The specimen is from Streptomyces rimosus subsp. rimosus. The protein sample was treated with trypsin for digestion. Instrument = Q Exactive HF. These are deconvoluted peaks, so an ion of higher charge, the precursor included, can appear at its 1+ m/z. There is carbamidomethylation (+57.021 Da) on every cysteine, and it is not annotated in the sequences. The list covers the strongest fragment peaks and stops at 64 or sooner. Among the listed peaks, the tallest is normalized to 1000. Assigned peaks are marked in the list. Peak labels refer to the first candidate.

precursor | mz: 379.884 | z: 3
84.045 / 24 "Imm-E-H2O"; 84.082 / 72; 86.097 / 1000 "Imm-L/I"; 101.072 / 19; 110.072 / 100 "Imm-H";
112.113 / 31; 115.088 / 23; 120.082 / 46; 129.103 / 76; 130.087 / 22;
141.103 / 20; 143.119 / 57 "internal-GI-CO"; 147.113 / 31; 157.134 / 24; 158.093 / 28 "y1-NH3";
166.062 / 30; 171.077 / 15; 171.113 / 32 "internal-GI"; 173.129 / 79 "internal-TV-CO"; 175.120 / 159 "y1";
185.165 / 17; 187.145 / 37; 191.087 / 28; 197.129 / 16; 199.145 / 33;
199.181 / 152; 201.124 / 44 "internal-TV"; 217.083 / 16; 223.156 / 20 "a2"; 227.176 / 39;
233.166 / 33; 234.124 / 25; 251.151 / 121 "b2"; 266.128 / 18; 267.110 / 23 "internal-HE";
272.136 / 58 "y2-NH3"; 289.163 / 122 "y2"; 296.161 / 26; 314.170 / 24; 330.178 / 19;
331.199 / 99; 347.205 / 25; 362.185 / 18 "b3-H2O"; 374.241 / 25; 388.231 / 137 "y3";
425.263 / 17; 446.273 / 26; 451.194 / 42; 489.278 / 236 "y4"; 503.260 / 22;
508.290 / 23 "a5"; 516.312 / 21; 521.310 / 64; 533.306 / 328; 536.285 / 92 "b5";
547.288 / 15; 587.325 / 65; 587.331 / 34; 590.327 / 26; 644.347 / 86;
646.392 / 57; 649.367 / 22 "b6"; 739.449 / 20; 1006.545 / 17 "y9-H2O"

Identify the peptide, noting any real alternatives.
  LHEVGITVNR - 99%

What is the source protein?
Serine hydroxymethyltransferase (glyA1, A0ABY3YXY0), residues 340 to 349.